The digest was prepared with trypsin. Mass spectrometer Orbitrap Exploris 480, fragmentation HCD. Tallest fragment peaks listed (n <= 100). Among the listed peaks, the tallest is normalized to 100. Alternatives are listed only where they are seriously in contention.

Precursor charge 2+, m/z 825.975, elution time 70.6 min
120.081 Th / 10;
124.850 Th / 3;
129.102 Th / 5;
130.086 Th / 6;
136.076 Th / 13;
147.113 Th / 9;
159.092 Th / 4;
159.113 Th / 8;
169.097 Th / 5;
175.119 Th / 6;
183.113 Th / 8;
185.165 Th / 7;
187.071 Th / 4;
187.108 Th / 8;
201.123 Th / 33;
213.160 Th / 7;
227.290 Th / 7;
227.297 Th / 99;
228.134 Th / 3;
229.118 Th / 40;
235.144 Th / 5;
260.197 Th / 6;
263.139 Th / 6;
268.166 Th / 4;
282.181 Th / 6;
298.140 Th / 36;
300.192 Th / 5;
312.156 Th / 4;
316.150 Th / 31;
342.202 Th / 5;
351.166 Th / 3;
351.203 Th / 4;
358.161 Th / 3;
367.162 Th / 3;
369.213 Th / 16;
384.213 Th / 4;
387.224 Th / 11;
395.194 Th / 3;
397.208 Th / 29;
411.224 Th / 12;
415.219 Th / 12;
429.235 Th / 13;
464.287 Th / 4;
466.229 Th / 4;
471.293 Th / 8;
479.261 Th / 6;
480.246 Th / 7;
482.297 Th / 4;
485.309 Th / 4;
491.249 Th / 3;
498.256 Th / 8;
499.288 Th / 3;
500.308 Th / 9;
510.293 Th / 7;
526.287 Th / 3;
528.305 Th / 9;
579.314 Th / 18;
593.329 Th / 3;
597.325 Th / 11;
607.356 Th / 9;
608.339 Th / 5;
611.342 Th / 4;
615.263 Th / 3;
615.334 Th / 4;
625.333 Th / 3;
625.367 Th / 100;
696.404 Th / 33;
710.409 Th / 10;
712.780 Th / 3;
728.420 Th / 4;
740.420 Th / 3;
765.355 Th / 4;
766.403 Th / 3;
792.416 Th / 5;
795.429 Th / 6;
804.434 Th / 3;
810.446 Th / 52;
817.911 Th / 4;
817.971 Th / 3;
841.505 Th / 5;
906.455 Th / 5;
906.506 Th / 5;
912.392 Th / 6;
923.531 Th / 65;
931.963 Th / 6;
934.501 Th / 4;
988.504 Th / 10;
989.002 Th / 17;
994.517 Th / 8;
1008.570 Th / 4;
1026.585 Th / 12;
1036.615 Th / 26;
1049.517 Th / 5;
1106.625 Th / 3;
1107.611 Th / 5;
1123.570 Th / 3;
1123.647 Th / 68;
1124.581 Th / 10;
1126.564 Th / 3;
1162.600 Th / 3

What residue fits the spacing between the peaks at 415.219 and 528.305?
The two peaks differ by 113.086; this matches leucine or isoleucine (L/I), residue mass 113.084.

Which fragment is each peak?
y1 147.113
y2 260.197
y4 471.293
y6 625.367
y7 696.404
y8 810.446
y9 923.531
y10 1036.615
b2 229.118
b3 316.150
b4 415.219
b5 528.305
b6 615.334
b7 728.420
b8 841.505
b10 1026.585
y1-H2O 129.102
y1-NH3 130.086
y6-NH3 608.339
y9-NH3 906.506
b3-H2O 298.140
b4-H2O 397.208
b5-H2O 510.293
b6-H2O 597.325
b7-H2O 710.409
b10-H2O 1008.570
a2 201.123
a4 387.224
a5 500.308
internal SV-CO 159.113
internal AP 169.097
internal VL-CO 185.165
internal SV 187.108
internal VL 213.160
internal LN 228.134
internal SVL-H2O 282.181
internal SVL 300.192
internal ESVL 429.235
internal PGPNL 479.261

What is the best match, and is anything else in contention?
VESVLSLLNAPGPNLK
Confidence: confident, 99%

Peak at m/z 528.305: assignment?
What appears at m/z 528.305 is b5, namely the first 5 residues (VESVL), charge 1+.

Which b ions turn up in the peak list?
b2, b3, b4, b5, b6, b7, b8 and b10.

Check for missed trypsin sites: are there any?
Zero.